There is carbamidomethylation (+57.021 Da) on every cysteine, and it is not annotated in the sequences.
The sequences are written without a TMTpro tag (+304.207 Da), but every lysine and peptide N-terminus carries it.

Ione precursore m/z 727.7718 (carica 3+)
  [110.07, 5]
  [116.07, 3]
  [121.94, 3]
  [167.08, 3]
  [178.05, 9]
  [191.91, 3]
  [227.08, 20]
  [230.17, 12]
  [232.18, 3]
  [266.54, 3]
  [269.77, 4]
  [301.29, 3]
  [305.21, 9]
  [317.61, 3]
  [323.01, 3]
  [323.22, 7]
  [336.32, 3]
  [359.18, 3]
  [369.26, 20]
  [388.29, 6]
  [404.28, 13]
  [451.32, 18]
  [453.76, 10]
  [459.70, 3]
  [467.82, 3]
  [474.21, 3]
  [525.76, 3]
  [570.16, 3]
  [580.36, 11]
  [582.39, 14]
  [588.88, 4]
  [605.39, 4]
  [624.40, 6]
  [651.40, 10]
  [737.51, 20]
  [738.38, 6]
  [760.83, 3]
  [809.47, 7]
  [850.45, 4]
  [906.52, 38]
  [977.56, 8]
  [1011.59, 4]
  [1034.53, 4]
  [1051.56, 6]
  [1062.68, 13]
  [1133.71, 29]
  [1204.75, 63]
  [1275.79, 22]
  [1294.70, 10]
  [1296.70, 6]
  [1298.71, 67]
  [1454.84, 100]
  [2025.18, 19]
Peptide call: KPVEAAAPGTAEK
Probability: 99%
Modifications: only the fixed ones
Calculated monoisotopic mass: 2180.2987 Da
Matched intensity: 42%
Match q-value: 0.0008
Protein match: Serpin H1 (Serpinh1, P29457)
Protein positions: 22-34
Order not shown by the fragments: P2-E4, G9-T10
Matched peaks: 305.21 tag ion, 369.26 b1++, 451.32 y1, 453.76 y6++, 580.36 y2, 651.40 y3, 737.51 b1, 809.47 y5, 906.52 y6, 977.56 y7, 1062.68 b4, 1133.71 b5, 1204.75 b6, 1275.79 b7

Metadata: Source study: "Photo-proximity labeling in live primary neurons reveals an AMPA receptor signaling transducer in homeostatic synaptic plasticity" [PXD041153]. Sample species: Rattus norvegicus. Experimental condition: material: primary neurons. The protease used was trypsin. Analysis was carried out on Orbitrap Exploris 480. Note that fragments of known charge are reported as if singly charged.